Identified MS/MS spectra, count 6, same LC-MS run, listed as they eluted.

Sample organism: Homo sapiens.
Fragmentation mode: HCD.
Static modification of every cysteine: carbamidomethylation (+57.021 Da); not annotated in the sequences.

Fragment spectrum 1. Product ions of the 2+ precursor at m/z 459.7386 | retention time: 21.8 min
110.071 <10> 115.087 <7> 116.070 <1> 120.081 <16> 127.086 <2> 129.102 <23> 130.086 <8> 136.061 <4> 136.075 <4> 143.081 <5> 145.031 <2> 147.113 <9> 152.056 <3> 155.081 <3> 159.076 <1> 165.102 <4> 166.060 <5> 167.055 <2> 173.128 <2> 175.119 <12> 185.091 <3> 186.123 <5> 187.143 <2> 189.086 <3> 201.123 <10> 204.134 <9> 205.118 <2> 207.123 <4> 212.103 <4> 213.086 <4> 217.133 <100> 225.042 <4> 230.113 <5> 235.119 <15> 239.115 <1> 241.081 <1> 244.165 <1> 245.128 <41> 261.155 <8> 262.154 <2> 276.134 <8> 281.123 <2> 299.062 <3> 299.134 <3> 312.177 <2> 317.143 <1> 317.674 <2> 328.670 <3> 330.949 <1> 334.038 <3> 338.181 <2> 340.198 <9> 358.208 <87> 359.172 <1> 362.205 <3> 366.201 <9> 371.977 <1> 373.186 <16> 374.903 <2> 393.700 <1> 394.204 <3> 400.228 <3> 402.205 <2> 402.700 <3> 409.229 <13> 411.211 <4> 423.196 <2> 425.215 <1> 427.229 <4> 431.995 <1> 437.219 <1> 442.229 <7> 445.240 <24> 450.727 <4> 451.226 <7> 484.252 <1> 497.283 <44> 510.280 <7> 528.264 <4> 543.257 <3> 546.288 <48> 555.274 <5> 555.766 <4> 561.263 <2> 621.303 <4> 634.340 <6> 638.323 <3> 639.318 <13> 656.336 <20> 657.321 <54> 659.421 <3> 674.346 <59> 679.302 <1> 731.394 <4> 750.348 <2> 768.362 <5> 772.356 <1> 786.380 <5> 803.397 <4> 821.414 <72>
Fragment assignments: y1+ +K (147.11), y2+ +G (204.13), y3+ +G (261.16), y4+ +P (358.21), y5+ +S (445.24), y6+ +T (546.29), y7+ +Q (674.35), y8+ +F (821.41), y8++ (411.21), b2+ +PF (245.13), b3+ +Q (373.19), b5+ +TS (561.26), b8+ +PGG (772.36), y1-H2O+ (129.10), y1-NH3+ (130.09), y2-H2O+ (186.12), y4-H2O+ (340.20), y5-H2O+ (427.23), y7-H2O+ (656.34), y7-NH3+ (657.32), y7-H2O++ (328.67), y8-H2O+ (803.40), y8-H2O++ (402.21), y8-NH3++ (402.70), b5-H2O+ (543.26), a2+ (217.13), p-H2O++ (450.73), p-NH3++ (451.23), PG-CO internal (127.09), PG internal (155.08), SP internal (185.09), TS internal (189.09), PGG internal (212.10), QT internal (230.11), FQ internal (276.13), SPGG internal (299.13), QTS internal (317.14), imm F (120.08)
Rank 1: PFQTSPGGK
Posterior probability: 0.99
Bonds covered: 8 of 8 | Source protein: Methyl-CpG-binding protein 2 (MECP2, P51608)

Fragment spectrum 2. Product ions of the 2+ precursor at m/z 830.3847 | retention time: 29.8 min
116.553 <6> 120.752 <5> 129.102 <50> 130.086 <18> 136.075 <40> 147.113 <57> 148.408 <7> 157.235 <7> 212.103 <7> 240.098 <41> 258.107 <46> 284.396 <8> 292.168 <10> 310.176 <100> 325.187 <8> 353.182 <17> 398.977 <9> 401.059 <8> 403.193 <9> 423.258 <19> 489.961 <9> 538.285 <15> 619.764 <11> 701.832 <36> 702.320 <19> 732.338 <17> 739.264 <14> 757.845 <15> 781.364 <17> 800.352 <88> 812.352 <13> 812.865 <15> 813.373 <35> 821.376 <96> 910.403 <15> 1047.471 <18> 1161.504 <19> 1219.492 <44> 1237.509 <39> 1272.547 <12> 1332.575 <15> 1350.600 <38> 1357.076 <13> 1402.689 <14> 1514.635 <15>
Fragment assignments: y1+ +K (147.11), y2+ +Y (310.18), y3+ +I (423.26), y4+ +D (538.29), y6+ +NE (781.36), y7+ +E (910.40), y8+ +H (1047.47), y9+ +N (1161.50), y11++ +LQ (701.83), b2+ +EQ (258.11), b10+ (1237.51), b11+ +I (1350.60), y1-H2O+ (129.10), y1-NH3+ (130.09), y10-NH3+ (1272.55), b2-H2O+ (240.10), b3-H2O+ (353.18), b6-H2O+ (732.34), b10-H2O+ (1219.49), b11-H2O+ (1332.58), p-H2O++ (821.38), imm Y (136.08)
Rank 1: EQLQNHENEDIYK
Posterior probability: 0.99
Bonds covered: 9 of 12 | Source protein: Importin subunit alpha-3 (KPNA4, O00629)

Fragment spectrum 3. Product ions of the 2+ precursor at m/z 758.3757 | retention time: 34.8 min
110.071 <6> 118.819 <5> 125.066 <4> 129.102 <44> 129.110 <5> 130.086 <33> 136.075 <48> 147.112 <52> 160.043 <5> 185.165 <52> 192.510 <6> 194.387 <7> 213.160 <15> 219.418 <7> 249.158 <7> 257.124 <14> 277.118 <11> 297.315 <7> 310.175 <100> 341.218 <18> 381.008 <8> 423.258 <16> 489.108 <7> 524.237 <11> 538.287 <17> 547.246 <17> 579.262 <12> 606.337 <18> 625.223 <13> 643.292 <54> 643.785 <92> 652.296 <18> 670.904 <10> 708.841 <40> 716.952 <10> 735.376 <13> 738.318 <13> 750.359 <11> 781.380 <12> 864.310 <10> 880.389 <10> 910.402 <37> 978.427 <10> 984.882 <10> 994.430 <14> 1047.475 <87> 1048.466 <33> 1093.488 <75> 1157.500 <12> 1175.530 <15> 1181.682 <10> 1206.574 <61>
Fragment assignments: y1+ +K (147.11), y2+ +Y (310.18), y3+ +I (423.26), y4+ +D (538.29), y6+ +NE (781.38), y7+ +E (910.40), y8+ +H (1047.48), y8++ (524.24), y9+ +Q (1175.53), y10++ +Q (652.30), y11++ +L (708.84), b2+ +VL (213.16), b3+ +Q (341.22), b5+ +QH (606.34), b6+ +E (735.38), b9+ +NED (1093.49), b9++ (547.25), b10+ +I (1206.57), y1-H2O+ (129.10), y1-NH3+ (130.09), y9-H2O++ (579.26), y10-H2O++ (643.29), y10-NH3++ (643.79), a2+ (185.17), QQ internal (257.12), imm H (110.07), imm Y (136.08)
Rank 1: VLQQHENEDIYK
Posterior probability: 0.99
Bonds covered: 10 of 11 | Source protein: Importin subunit alpha-4 (KPNA3, O00505)

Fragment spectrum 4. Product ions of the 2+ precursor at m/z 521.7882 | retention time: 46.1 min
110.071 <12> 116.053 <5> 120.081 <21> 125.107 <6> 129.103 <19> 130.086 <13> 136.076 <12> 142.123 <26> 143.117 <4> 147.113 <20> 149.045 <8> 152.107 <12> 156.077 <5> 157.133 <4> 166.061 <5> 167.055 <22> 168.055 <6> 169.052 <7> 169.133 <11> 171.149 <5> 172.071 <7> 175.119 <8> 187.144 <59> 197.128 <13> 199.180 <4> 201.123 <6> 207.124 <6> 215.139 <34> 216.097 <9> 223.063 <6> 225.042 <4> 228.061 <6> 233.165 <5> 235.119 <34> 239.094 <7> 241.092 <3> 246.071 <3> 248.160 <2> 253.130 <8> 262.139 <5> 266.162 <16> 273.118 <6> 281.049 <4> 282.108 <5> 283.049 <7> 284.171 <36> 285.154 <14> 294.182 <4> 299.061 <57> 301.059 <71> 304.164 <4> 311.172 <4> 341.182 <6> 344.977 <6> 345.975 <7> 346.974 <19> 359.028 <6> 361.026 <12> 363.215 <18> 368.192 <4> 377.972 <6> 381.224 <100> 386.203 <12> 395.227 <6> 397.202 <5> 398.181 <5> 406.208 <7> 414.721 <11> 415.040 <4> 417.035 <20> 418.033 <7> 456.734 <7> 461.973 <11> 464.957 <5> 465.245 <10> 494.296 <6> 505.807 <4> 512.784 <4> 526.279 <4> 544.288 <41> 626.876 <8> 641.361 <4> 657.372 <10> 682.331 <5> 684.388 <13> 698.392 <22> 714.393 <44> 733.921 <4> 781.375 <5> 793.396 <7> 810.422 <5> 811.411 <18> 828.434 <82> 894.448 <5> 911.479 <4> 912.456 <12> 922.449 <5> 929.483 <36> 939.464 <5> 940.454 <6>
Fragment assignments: y1+ +K (147.11), y2+ +H (284.17), y3+ +P (381.22), y4+ +Y (544.29), y5+ +I (657.37), y6+ +G (714.39), y7+ +N (828.43), y7++ (414.72), y8+ +T (929.48), y8++ (465.25), b2+ +LT (215.14), b4+ +NG (386.20), y1-H2O+ (129.10), y1-NH3+ (130.09), y2-H2O+ (266.16), y3-H2O+ (363.22), y4-H2O+ (526.28), y7-NH3+ (811.41), y7-NH3++ (406.21), y8-H2O+ (911.48), y8-NH3+ (912.46), y8-NH3++ (456.73), b2-H2O+ (197.13), b3-H2O+ (311.17), b4-H2O+ (368.19), a2+ (187.14), p-H2O++ (512.78), NG internal (172.07), PH-CO internal (207.12), TN internal (216.10), PH internal (235.12), TNG internal (273.12), NGI internal (285.15), YPH internal (398.18), imm H (110.07), imm Y (136.08)
Rank 1: LTNGIYPHK
Posterior probability: 0.99
Bonds covered: 8 of 8 | Source protein: Large ribosomal subunit protein eL6 (RPL6, Q02878)

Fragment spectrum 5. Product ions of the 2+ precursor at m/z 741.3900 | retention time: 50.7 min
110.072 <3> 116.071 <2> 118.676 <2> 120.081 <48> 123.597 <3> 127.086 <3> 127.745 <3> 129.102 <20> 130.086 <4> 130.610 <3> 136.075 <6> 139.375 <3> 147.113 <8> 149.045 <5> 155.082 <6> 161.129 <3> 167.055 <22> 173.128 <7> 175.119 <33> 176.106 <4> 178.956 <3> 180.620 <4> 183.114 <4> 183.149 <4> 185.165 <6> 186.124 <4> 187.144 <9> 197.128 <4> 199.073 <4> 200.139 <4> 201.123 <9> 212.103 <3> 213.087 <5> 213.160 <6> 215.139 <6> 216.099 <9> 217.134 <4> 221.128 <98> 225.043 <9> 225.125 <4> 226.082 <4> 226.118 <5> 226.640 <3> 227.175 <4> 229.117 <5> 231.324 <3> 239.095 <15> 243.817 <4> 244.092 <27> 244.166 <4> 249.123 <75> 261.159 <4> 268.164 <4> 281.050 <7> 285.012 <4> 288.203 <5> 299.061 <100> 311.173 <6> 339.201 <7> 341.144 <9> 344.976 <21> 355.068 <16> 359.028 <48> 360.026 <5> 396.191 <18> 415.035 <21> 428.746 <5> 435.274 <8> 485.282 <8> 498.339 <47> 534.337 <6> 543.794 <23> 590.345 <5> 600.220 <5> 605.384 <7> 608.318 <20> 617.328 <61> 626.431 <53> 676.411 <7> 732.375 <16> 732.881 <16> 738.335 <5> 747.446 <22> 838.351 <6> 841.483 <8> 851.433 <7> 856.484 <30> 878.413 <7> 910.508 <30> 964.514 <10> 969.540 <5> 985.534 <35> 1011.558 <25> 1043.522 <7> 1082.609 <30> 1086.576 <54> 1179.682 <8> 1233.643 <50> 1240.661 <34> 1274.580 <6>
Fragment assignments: y1+ +R (175.12), y2+ +L (288.20), y4+ +PL (498.34), y5+ +K (626.43), y7+ +DD (856.48), y7++ (428.75), y8+ +E (985.53), y9+ +T (1086.58), y9++ (543.79), y10+ +F (1233.64), y10++ (617.33), b2+ +TF (249.12), b3+ +F (396.19), y10-H2O++ (608.32), a2+ (221.13), p-H2O++ (732.38), p-NH3++ (732.88), LL internal (227.18), imm F (120.08)
Rank 1: TFFTEDDKPLLR
Posterior probability: 0.90
Bonds covered: 8 of 11 | Source protein: Probable ATP-dependent RNA helicase DDX52 (DDX52, Q9Y2R4)

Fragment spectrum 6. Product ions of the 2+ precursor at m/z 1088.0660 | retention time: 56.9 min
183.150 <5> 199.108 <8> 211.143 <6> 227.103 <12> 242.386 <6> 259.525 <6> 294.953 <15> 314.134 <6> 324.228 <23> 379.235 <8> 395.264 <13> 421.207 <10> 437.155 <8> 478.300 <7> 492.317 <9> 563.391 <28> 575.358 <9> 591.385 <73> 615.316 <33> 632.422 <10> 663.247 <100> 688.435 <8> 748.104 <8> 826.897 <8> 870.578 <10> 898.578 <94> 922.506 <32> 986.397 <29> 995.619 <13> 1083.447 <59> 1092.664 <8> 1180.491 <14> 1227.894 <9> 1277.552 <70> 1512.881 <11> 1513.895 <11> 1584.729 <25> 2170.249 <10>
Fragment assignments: y4+ (437.16), y6+ +PE (663.25), y9+ +PPE (986.40), y10+ +P (1083.45), y11+ +P (1180.49), y12+ +P (1277.55), y15+ +PPL (1584.73), b5+ (478.30), b6+ +L (591.39), b7+ +P (688.44), b9+ +PL (898.58), b10+ +P (995.62), b11+ +P (1092.66), b15+ (1512.88), a6+ (563.39), a9+ (870.58), PL-CO internal (183.15), PE-CO internal (199.11), PL internal (211.14), PE internal (227.10), PES internal (314.13), PLL internal (324.23), PPPE internal (421.21), PPPPPE internal (615.32), b15+ isotope (1513.90)
Rank 1: APVPLLPPLPPPPPEPESSED
Posterior probability: 0.90
Bonds covered: 9 of 20 | Source protein: Methyl-CpG-binding protein 2 (MECP2, P51608)